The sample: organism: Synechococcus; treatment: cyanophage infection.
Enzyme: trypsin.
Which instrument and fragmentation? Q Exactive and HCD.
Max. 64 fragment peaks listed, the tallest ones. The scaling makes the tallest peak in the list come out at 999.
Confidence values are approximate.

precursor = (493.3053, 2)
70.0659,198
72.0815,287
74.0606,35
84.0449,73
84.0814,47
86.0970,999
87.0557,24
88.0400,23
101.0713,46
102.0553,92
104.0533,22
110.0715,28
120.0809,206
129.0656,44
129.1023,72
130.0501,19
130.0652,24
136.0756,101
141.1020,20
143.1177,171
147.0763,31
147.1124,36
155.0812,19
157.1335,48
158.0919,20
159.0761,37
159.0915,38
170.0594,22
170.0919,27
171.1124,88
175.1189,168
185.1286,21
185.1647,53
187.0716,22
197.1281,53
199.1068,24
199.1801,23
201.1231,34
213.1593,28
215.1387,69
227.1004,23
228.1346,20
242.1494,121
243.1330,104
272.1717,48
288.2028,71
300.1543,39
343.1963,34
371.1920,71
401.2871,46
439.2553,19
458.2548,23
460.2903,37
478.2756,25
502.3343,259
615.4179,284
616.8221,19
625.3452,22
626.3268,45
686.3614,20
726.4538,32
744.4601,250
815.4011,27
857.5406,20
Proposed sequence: AGLEITLIR
Reliability: 99%
Modifications: none
Chemical formula: C44H80N12O13
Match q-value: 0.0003
Neutral mass: 984.596 Da
Order taken from the database: A1-G2
Fragment ions:
  175.1189 y_1 +R
  288.2028 y_2 +I
  401.2871 y_3 +L
  502.3343 y_4 +T
  615.4179 y_5 +I
  744.4601 y_6 +E
  857.5406 y_7 +L
  129.0656 b_2 +AG
  242.1494 b_3 +L
  371.1920 b_4 +E
  158.0919 y_1-NH3
  726.4538 y_6-H2O
  101.0713 a_2
  343.1963 a_4
  143.1177 internal GL-CO
  171.1124 internal GL
  197.1281 internal IT-H2O
  215.1387 internal IT
  243.1330 internal LE
  300.1543 internal GLE
  74.0606 imm(T)
  84.0449 imm(E-H2O)
  86.0970 imm(L/I)
  102.0553 imm(E)